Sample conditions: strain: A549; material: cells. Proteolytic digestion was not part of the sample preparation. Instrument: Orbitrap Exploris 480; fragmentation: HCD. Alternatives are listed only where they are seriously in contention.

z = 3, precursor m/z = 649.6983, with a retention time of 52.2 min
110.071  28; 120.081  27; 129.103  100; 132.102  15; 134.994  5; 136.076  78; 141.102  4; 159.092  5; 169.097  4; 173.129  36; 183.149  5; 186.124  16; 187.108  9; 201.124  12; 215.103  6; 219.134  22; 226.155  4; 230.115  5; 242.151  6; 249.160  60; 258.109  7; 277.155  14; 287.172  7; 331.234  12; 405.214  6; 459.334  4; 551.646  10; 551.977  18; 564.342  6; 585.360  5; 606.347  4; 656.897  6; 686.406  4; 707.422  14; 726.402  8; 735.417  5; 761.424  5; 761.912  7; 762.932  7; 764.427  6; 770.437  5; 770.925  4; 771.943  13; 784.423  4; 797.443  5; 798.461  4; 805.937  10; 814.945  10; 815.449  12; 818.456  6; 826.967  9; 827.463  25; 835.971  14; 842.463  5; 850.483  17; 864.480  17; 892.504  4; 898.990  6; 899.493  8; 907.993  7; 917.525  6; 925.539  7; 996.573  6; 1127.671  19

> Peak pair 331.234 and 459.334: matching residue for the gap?
Measured gap 128.100 versus residue mass 128.095: a match to lysine (K).

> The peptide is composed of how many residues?
Residue count: 17.

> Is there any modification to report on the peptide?
Nope.

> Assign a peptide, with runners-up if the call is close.
YLQETGKPLDETLKKAL
How sure: very strong, 99%

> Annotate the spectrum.
immonium Y: 136.08
a2: 249.16
y15-17^2: 827.46
y10: 1127.67
internal GK: 186.12
y1: 132.10
y15^2: 835.97
b2: 277.16
y13^2: 707.42
y14^2: 771.94
y3: 331.23
y15-18^2: 826.97
b16-18^2: 899.49
internal QE: 258.11
internal TGK: 287.17
y14-18^2: 762.93
y8: 917.53
y10^2: 564.34
b3: 405.21
internal LQ: 242.15
y12^2: 656.90
internal QE-28: 230.12
internal KP: 226.16
y4: 459.33

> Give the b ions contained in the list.
b2 and b3.

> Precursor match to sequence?
Against the calculated m/z of 649.6981, the error is +0.3 ppm.